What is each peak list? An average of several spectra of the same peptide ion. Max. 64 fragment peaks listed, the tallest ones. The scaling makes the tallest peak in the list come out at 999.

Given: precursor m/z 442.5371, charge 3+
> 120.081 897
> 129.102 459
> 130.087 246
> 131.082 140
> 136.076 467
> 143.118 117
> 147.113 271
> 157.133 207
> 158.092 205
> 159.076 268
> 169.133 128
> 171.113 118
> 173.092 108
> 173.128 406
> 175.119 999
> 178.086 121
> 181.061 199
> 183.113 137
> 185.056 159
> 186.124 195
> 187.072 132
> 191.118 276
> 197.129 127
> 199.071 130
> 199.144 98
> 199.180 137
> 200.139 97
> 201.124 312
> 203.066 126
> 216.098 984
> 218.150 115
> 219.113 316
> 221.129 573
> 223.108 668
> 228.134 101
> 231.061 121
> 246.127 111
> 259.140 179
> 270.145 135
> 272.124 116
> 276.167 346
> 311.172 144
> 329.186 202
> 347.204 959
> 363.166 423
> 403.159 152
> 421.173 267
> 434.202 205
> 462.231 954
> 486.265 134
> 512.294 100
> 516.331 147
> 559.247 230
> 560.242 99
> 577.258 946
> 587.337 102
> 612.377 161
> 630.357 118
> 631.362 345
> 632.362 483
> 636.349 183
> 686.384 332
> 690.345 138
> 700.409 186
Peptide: SQFASDLDDATR
Posterior probability: 99%
Other candidates: none
Mods: none; Elemental formula: C54H84N16O23; Calculated mass: 1324.5895 Da; Source protein: ATP synthase subunit alpha (atpA, P0ABB0); Organism: Escherichia coli
Ions assigned: y1+ at 175.119, y2+ at 276.167, y3+ at 347.204, y4+ at 462.231, y5+ at 577.258, y6+ at 690.345, b2+ at 216.098, b3+ at 363.166, b4+ at 434.202, y1-NH3+ at 158.092, y2-NH3+ at 259.140, y4-NH3++ at 223.108, y5-H2O+ at 559.247, b2-NH3+ at 199.071, internal AS-CO at 131.082, internal AS at 159.076, internal AT at 173.092, internal SD-H2O at 185.056, internal DA at 187.072, internal FA-CO at 191.118, internal SD at 203.066, internal FA at 219.113, internal DD at 231.061, internal FASD at 421.173, immonium F at 120.081, y5-H2O+ isotope at 560.242

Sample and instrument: Taxon: Escherichia coli. The technique used to fragment the peptides was HCD.